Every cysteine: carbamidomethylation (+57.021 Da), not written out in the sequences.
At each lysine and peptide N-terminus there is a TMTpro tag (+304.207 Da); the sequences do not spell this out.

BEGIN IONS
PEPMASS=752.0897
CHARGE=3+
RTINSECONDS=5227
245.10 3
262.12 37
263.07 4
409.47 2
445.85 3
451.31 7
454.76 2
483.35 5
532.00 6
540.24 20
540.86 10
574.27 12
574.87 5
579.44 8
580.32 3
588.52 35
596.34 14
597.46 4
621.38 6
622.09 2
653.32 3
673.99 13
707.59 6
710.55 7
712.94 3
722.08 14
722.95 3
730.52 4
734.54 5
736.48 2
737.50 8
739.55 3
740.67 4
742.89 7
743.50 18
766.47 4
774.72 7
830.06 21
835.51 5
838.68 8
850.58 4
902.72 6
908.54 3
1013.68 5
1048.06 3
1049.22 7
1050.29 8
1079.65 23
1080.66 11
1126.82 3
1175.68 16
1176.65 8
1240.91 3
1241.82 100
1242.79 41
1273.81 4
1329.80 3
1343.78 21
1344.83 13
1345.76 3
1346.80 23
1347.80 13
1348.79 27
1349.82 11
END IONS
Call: GPHPSQGPIPFQQQK
Probability correct: 99%
Modifications: only the fixed ones | Precursor error: -1.9 ppm | Matched intensity: 36% | Backbone bonds with an ion: 9 of 14 | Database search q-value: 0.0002 | Protein match: pre-mRNA 3' end processing protein WDR33 (WDR33, Q9C0J8) | Protein's organism: Homo sapiens | Neutral mass: 2253.247 Da | Order not shown by the fragments: G1-H3, P4-Q6, P10-F11
What each peak is: 451.31 = y1 | 579.44 = y2 | 707.59 = y3 | 835.51 = y4 | 1079.65 = y6 | 540.24 = y6^2+ | 1346.80 = y9 | 673.99 = y9^2+ | 596.34 = b3 | 908.54 = b6 | 454.76 = b6^2+ | 483.35 = b7^2+ | 532.00 = b8^2+ | 1175.68 = b9 | 588.52 = b9^2+ | 710.55 = b11^2+ | 838.68 = b13^2+ | 902.72 = b14^2+ | 1329.80 = y9-NH3 | 580.32 = y2 iso1 | 597.46 = b3 iso1 | 1080.66 = y6 iso1 | 1176.65 = b9 iso1 | 1347.80 = y9 iso1

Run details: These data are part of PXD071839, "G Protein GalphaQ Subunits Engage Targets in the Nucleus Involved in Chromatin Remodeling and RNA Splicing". Organism of origin: Homo sapiens. Recorded for this sample: strain: HEK293A; material: cells; extract: streptavidin pulldown of biotinylated proteins; multiplexed conditions: Galphaq(Q209L)-TurboID, Galphaq(wild type)-TurboID, TurboID-CaaX control. The protease used was trypsin. MS/MS on Orbitrap Fusion, fragmentation by CID. Fragment masses are of low resolution, good to about 0.5 m/z.